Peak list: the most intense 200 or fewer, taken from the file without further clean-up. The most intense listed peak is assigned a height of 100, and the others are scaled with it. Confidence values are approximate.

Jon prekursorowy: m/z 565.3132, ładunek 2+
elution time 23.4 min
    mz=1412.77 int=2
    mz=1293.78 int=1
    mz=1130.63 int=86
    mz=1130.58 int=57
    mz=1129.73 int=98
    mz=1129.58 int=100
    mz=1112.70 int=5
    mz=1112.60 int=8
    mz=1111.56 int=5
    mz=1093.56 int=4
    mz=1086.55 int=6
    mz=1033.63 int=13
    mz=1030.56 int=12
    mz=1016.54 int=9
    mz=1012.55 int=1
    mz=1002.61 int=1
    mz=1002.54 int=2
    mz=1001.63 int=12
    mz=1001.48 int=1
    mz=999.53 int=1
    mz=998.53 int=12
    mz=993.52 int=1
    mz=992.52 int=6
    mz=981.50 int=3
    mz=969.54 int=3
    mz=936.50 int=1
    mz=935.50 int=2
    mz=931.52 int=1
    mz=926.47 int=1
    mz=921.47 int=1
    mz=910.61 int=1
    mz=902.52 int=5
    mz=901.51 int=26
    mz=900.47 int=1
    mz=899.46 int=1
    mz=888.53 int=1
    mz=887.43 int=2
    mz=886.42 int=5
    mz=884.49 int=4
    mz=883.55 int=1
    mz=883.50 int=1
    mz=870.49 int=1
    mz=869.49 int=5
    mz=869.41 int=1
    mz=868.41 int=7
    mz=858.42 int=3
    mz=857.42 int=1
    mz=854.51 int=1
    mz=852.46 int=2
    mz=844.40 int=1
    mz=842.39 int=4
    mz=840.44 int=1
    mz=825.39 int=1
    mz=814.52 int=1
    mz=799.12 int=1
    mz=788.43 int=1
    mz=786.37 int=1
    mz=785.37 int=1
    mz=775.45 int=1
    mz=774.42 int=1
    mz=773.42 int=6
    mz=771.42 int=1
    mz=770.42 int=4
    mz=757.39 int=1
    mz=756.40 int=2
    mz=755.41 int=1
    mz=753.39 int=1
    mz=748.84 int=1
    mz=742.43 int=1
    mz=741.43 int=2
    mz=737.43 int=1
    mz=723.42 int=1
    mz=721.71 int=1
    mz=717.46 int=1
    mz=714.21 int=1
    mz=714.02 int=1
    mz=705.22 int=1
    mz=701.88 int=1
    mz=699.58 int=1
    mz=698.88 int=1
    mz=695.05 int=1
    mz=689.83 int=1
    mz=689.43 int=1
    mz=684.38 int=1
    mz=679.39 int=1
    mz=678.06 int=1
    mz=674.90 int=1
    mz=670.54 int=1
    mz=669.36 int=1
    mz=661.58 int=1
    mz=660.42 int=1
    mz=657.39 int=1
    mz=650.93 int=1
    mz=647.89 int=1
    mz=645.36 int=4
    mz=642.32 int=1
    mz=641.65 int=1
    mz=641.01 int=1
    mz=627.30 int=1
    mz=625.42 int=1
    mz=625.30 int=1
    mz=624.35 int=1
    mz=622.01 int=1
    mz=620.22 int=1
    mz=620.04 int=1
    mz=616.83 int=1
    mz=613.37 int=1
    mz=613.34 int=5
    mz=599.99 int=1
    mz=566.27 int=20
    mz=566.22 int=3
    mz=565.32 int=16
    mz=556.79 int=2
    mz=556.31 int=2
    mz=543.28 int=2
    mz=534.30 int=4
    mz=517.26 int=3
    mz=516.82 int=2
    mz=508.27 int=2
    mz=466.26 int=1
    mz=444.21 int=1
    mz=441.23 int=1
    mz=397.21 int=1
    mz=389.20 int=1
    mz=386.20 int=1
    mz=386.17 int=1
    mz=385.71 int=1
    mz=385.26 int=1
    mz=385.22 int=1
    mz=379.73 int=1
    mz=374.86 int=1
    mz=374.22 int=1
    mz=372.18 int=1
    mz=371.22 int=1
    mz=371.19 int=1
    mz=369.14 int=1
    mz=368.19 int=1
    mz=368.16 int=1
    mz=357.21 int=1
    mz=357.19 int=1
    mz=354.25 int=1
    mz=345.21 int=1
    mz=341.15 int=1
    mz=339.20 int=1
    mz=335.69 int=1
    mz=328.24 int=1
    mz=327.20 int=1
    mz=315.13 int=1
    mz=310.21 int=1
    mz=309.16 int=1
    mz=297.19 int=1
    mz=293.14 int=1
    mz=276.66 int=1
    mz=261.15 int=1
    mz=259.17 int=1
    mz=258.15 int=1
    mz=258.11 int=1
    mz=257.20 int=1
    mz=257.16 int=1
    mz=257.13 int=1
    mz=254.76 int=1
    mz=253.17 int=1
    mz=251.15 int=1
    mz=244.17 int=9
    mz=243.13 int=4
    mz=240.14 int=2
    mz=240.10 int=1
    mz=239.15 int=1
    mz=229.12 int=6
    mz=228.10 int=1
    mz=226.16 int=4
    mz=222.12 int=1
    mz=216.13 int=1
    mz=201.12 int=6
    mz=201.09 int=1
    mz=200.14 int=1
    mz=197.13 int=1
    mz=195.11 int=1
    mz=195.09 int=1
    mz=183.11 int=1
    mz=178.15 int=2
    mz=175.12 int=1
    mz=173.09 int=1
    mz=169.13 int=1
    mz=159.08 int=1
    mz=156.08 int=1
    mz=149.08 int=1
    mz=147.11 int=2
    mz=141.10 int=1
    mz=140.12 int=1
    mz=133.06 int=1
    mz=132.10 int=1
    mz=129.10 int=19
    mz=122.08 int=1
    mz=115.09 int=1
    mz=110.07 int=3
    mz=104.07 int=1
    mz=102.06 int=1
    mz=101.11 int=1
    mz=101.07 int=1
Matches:
1. VEKQKQQEI (0.99)
Modifications: none
Molecular formula: C48H84N14O17
Precursor error: -1.8 ppm
Share of listed intensity explained: 19%
Bond coverage: 8 of 8
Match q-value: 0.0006
Taxon: Homo sapiens
Annotation:
101.07,imm(Q)
101.11,imm(K)
102.06,imm(E)
132.10,y1+
201.12,a2+
229.12,b2+
243.13,y2-H2O+
261.15,y2+
339.20,b3-H2O+
357.21,b3+
371.19,y3-H2O+
371.22,b6++
372.18,y3-NH3+
389.20,y3+
517.26,y4+
556.31,precursor-H2O++
565.32,precursor++
613.37,b5+
645.36,y5+
723.42,b6-H2O+
741.43,b6+
742.43,b6+ isotope
755.41,y6-H2O+
756.40,y6-NH3+
757.39,y6-NH3+ isotope
773.42,y6+
774.42,y6+ isotope
852.46,b7-NH3+
869.49,b7+
870.49,b7+ isotope
883.50,y7-H2O+
884.49,y7-NH3+
901.51,y7+
902.52,y7+ isotope
981.50,b8-NH3+
998.53,b8+
999.53,b8+ isotope
1012.55,y8-H2O+
1030.56,y8+

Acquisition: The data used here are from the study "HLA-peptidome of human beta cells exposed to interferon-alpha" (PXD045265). In terms of species, the sample is from Homo sapiens. Experimental condition: strain: ECN90 beta-cell line; material: pancreatic beta cells; treatment: interferon-alpha; fraction: odd HPLC fractions pool. Digestion: none; peptides measured without protease treatment. Tandem mass spectra were obtained on Q Exactive HF.